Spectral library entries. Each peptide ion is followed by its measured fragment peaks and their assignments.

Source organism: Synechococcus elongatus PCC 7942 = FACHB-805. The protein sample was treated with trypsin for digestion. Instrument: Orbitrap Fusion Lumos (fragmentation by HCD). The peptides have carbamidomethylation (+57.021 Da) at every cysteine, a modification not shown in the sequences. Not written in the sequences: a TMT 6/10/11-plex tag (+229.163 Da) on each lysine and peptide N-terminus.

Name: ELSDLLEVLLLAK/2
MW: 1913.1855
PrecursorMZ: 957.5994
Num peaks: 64
112.884 5
116.071 5
120.081 8
136.076 6
159.092 6
175.119 7
176.160 10
211.144 11
227.176 5 internal LL
229.121 4 internal DL
230.171 100 tag ion
243.135 8 internal LE
331.218 27 a1
359.213 68 b1
376.276 58 y1
398.181 9
416.252 7
444.303 15 a2
447.313 70 y2
450.766 11
472.297 30 b2
515.286 8
531.334 5 a3
559.328 12 b3
560.397 38 y3
566.958 5
568.369 5
645.366 10
656.342 5 b4-H2O
673.360 8
673.482 33 y4
674.357 96 b4
786.565 45 y5
787.439 53 b5
830.688 6
872.532 8 a6
885.633 13 y6
890.764 6
900.525 34 b6
940.476 7
948.598 8 parent-H2O²⁺
968.831 5
1001.573 7 a7
1003.527 4
1014.680 18 y7
1029.568 77 b7
1075.084 5
1114.854 5
1127.757 20 y8
1128.632 50 b8
1240.840 13 y9
1241.719 43 b9
1243.714 8
1354.807 34 b10
1355.785 17
1442.899 11 y11
1467.884 10 b11
1468.883 12 b11 isotope
1494.632 6
1555.980 7 y12
1556.994 9 y12 isotope
1685.000 7
1756.067 7
1757.070 24
P(correct): 99%

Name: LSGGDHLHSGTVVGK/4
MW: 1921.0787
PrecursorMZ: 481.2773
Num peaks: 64
110.071 23 imm. H
171.149 2
173.129 2
175.119 2
223.155 1 internal HL-CO
225.098 3 internal HS
228.098 1
230.171 9 tag ion
251.150 2 internal HL
266.687 2 y3²⁺
282.120 2 internal HSG
339.141 1
340.193 3
343.255 2 b1
349.524 3 b8³⁺
355.172 2
365.157 7
372.531 3
376.276 10 y1
378.535 3 b9³⁺
383.167 2 internal HSGT
384.714 4
391.539 4
397.542 4 b10³⁺
398.711 13 b6²⁺
415.890 3
421.893 4
425.221 6
431.226 2 b11³⁺
432.295 4
433.276 2
433.298 100 y2
441.256 1
448.913 2
455.253 6 b7²⁺
509.785 10
514.777 1 b8-H2O²⁺
523.783 15 b8²⁺
531.365 1
532.366 33 y3
553.302 1
558.294 4 b9-H2O²⁺
567.299 7 b9²⁺
586.804 7 b10-H2O²⁺
595.810 11 b10²⁺
623.331 3
624.320 7
628.322 3
631.435 2 y4
632.336 8
636.828 2
637.328 30 b11-H2O²⁺
646.334 9 b11²⁺
659.356 15 b5
672.866 2
681.870 3
686.864 2 b12-H2O²⁺
687.363 2 b12-H2O²⁺ isotope
768.420 2 a6
796.416 14 b6
805.477 1
806.474 1
881.504 4 a7
909.499 16 b7
P(correct): 99%

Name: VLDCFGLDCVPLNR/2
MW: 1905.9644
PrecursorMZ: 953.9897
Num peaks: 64
110.071 6
112.087 4 imm. R-NH3
116.071 4
120.081 13 imm. F
133.043 9 imm. C(cam)
136.076 5
158.092 5 y1-NH3
173.150 4
175.119 38 y1
175.156 6
183.149 10 internal PL-CO
188.160 7
211.144 7 internal PL
230.170 100 tag ion
272.135 17 y2-NH3
276.065 4 internal DC
289.162 5 y2
301.244 48 a1
325.187 7 internal PLN
329.239 61 b1
376.276 4
414.328 6 a2
433.298 6
439.267 4
442.323 20 b2
461.237 4
465.245 5
482.272 29 y4-NH3
499.299 38 y4
505.338 5
557.350 53 b3
593.240 4
598.367 6 y5
617.419 4
618.422 6
689.385 6 a4
717.380 16 b4
758.398 50 y6
836.456 5 a5
841.499 4
864.449 10 b5
873.426 9 y7
921.470 16 b6
944.979 6 parent-H2O²⁺
945.477 11 parent-NH3²⁺
986.506 4 y8
1034.553 7 b7
1043.530 14 y9
1149.581 29 b8
1190.596 9 y10
1218.600 5
1281.618 5 a9
1282.618 5 a9 isotope
1309.613 17 b9
1350.630 27 y11
1380.689 5 a10
1408.679 12 b10
1465.655 16 y12
1578.735 24 y13
1677.799 8
1731.835 4
1732.818 8
1749.842 28
1750.845 44
P(correct): 99%

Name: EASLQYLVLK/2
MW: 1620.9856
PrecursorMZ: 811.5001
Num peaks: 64
136.076 11 imm. Y
173.150 8
175.119 5
176.160 6
186.153 4
188.160 6
226.119 3
230.170 100 tag ion
273.213 4
301.208 7
301.244 6
329.239 10
330.271 3
331.218 22 a1
358.229 3
359.213 33 b1
376.276 47 y1
379.715 3
402.255 11 a2
405.214 4 internal LQY
430.250 20 b2
473.329 3
489.289 5 a3
489.360 46 y2
499.271 3 b3-H2O
501.288 7
517.282 33 b3
560.397 3
588.428 28 y3
593.313 4
600.355 10
602.372 9 a4
612.355 3 b4-H2O
630.366 25 b4
701.512 21 y4
712.384 3
713.439 13
730.431 8 a5
758.425 42 b5
776.448 4
777.983 4
802.494 7 parent-H2O²⁺
802.991 11 parent-NH3²⁺
864.575 22 y5
893.491 5 a6
921.488 30 b6
992.634 11 y6
1006.579 3 a7
1034.572 31 b7
1105.732 5
1132.629 4
1133.640 23 b8
1178.628 3
1192.748 8 y8
1246.726 9 b9
1263.789 8 y9
1294.790 3
1392.828 5
1449.856 3
1463.857 7
1464.727 4
1464.867 25
1466.877 24
1467.880 29
P(correct): 99%